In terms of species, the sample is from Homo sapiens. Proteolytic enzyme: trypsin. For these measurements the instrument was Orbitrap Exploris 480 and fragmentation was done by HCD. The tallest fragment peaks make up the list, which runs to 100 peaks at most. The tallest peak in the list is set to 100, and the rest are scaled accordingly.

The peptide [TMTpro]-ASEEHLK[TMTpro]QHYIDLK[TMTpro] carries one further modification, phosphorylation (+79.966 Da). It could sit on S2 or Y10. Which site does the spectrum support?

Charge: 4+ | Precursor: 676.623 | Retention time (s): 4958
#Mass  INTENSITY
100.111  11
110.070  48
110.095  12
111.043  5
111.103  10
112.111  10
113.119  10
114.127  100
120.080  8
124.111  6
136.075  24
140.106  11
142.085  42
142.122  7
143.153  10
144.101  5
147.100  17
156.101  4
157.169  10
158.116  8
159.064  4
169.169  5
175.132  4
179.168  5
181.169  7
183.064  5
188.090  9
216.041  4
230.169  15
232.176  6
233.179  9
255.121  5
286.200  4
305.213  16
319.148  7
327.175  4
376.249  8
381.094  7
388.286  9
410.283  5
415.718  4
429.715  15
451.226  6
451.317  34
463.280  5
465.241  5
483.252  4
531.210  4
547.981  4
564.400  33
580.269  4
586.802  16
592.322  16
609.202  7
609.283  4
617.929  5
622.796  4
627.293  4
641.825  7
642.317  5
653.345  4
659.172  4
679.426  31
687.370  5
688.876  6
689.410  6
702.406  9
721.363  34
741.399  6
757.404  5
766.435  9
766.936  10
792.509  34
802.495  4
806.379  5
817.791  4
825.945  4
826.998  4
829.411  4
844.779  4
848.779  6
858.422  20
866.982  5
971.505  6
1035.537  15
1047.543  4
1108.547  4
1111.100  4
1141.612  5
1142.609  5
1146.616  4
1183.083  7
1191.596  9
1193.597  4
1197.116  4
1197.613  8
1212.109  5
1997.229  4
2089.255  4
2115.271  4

The modification is on Y10: [TMTpro]-ASEEHLK[TMTpro]QHY[Phospho]IDLK[TMTpro]. Ion(s) y6++ at 586.802, b4 at 721.363 and b5 at 858.422: match for Y10, no match for S2.

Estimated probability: 0.99
Peaks accounted for: 110.070 is immonium H | 136.075 is immonium Y | 216.041 is immonium Y(ph) | 305.213 is whole tag | 376.249 is b1 | 429.715 is b5++ | 451.317 is y1 | 463.280 is b2 | 564.400 is y2 | 586.802 is y6++ | 592.322 is b3 | 609.202 is int(HY[Phospho]ID) | 641.825 is y7-H2O++ | 642.317 is y7-NH3++ | 679.426 is y3 | 702.406 is b7++ | 721.363 is b4 | 766.435 is b8++ | 766.936 is b8++ M+1 | 792.509 is y4 | 858.422 is b5 | 866.982 is y8++ | 971.505 is b6 | 1035.537 is y5